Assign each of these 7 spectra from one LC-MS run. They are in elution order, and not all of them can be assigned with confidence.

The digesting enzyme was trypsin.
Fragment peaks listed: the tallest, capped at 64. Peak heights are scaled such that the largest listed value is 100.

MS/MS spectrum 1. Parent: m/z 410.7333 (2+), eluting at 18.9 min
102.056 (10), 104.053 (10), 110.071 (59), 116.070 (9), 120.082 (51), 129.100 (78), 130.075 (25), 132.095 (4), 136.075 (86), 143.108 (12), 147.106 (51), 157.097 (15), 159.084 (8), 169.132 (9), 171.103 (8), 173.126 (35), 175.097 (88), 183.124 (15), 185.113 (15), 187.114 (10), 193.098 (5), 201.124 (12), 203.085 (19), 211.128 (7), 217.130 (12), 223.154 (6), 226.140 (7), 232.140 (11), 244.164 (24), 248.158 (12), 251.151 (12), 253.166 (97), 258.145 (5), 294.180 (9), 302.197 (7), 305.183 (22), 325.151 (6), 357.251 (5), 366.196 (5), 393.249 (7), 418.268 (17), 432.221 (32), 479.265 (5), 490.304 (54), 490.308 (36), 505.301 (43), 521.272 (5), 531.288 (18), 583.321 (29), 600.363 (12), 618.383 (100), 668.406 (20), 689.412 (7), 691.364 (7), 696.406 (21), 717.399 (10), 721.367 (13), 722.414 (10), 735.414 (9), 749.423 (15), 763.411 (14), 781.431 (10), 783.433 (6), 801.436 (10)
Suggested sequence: MALKETK - 0.45; or other - 0.55
Measured neutral mass: 819.452 Da
Peak assignments:
m/z 618.383: y5
m/z 505.301: y4
m/z 203.085: b2
m/z 600.363: y5-H2O
m/z 248.158: y2
m/z 104.053: M immonium
m/z 102.056: E immonium
m/z 689.412: y6

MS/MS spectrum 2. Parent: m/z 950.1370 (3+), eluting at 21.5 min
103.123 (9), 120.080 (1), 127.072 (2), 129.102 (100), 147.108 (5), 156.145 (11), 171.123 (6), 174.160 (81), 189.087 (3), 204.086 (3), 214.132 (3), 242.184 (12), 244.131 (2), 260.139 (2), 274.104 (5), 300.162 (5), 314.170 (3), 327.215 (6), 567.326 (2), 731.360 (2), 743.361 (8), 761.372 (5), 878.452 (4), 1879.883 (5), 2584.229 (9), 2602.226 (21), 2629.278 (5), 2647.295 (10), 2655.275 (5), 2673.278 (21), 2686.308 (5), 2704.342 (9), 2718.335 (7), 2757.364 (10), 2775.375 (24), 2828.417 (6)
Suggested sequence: none found
Measured neutral mass: 2847.389 Da

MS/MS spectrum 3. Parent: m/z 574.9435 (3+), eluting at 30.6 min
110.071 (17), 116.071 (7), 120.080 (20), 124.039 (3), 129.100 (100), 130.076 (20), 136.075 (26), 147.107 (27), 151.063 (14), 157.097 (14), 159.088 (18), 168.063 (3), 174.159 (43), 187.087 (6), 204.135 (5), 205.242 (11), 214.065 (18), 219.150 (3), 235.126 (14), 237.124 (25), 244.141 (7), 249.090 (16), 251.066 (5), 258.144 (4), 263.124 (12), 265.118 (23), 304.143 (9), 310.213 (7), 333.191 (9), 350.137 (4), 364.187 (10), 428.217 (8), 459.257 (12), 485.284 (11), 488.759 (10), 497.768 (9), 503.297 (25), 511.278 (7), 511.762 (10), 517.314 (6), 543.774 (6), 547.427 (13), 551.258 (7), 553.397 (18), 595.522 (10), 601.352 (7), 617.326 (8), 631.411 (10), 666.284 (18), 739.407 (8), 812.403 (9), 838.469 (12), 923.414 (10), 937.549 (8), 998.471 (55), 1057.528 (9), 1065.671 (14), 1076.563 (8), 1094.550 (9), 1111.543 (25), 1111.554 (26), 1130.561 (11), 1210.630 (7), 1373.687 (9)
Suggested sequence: TM(ox)TYVIGENHDLWK - 0.95
Formula: C77H115N19O24S | Backbone bonds with an ion: 7 of 13 | Measured neutral mass: 1721.809 Da
Peak assignments:
m/z 129.100: y1-H2O
m/z 998.471: y8
m/z 136.075: Y immonium
m/z 1111.554: y9
m/z 110.071: H immonium
m/z 249.090: b2
m/z 812.403: y6
m/z 333.191: y2
m/z 1373.687: y11
m/z 1210.630: y10
m/z 350.137: b3

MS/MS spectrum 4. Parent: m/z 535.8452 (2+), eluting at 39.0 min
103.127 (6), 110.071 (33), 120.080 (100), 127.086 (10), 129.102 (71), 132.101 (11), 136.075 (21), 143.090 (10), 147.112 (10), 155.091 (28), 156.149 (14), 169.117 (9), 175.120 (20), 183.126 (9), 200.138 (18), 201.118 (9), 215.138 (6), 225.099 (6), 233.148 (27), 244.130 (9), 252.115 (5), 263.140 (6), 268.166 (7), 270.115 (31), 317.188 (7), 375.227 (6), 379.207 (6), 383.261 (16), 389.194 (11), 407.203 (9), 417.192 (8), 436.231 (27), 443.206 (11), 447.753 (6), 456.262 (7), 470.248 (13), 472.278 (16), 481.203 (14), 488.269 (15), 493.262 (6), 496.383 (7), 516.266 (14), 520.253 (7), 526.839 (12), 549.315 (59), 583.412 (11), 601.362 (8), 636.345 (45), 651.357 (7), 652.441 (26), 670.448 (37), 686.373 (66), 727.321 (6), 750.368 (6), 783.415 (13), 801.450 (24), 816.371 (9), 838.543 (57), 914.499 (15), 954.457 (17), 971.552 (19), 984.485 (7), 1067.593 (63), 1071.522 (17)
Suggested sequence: no peptide assigned
Measured neutral mass: 1069.676 Da

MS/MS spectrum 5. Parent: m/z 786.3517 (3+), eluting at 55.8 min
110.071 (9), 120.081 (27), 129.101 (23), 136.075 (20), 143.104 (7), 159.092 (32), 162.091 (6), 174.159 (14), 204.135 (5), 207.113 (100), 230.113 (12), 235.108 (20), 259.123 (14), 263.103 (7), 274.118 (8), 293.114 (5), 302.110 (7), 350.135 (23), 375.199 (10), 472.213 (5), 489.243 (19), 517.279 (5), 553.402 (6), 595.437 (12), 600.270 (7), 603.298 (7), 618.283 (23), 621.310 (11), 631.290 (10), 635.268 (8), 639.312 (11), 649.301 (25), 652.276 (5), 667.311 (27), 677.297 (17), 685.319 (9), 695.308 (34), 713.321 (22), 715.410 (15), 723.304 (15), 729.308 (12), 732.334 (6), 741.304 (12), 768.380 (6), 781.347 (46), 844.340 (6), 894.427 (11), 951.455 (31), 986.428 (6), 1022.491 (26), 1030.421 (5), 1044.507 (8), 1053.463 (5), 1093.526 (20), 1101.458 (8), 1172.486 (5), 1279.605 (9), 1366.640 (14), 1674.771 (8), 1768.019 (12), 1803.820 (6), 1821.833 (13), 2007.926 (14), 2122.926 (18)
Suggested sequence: SFDWFNGHSWAAGLYENGNGK - 0.99
Formula: C108H141N29O32 | Backbone bonds with an ion: 15 of 20 | Measured neutral mass: 2356.033 Da
Peak assignments:
m/z 207.113: a2
m/z 781.347: y7
m/z 159.092: W immonium
m/z 951.455: y9
m/z 120.081: F immonium
m/z 1022.491: y10
m/z 618.283: y6
m/z 129.101: y1-H2O
m/z 350.135: b3
m/z 1093.526: y11
m/z 136.075: Y immonium
m/z 235.108: b2
m/z 489.243: y5
m/z 2122.926: y19
m/z 723.304: b13-H2O^2
m/z 2007.926: y18
m/z 1366.640: y13
m/z 1821.833: y17
m/z 894.427: y8
m/z 375.199: y4
m/z 110.071: H immonium
m/z 1279.605: y12
m/z 274.118: int SW
m/z 1674.771: y16
m/z 263.103: int FD
m/z 600.270: y6-H2O
m/z 1803.820: y17-H2O
m/z 472.213: y5-NH3
m/z 293.114: int YE
m/z 204.135: y2
m/z 1053.463: y19-NH3^2

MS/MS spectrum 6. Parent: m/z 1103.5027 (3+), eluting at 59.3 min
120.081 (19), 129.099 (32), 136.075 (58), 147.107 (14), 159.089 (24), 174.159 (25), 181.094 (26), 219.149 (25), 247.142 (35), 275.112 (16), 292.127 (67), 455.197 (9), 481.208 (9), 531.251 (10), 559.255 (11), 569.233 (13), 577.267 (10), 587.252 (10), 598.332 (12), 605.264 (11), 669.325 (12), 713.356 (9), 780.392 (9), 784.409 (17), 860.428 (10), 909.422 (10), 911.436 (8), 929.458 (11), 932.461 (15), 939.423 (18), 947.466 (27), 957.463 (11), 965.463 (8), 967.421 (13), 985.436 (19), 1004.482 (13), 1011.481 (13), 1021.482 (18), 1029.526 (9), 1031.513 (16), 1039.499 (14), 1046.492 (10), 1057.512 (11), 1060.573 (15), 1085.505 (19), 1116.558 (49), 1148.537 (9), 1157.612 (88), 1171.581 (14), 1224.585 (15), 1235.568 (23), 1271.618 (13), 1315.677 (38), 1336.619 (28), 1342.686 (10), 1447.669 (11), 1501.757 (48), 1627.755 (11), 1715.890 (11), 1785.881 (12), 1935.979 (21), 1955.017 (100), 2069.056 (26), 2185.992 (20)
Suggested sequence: none found
Measured neutral mass: 3307.486 Da

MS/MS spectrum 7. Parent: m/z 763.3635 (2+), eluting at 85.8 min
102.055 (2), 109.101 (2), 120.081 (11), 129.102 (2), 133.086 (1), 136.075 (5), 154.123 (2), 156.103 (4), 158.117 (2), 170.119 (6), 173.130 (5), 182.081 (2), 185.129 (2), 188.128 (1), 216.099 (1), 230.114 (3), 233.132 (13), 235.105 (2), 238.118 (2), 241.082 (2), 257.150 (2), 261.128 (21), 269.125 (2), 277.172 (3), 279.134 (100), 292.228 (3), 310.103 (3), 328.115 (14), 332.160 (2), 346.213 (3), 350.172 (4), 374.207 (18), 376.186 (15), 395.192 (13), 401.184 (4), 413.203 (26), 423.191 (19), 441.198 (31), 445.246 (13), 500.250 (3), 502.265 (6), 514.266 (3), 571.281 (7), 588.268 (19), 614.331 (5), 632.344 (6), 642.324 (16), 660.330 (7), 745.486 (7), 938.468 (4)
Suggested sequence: none found
Measured neutral mass: 1524.712 Da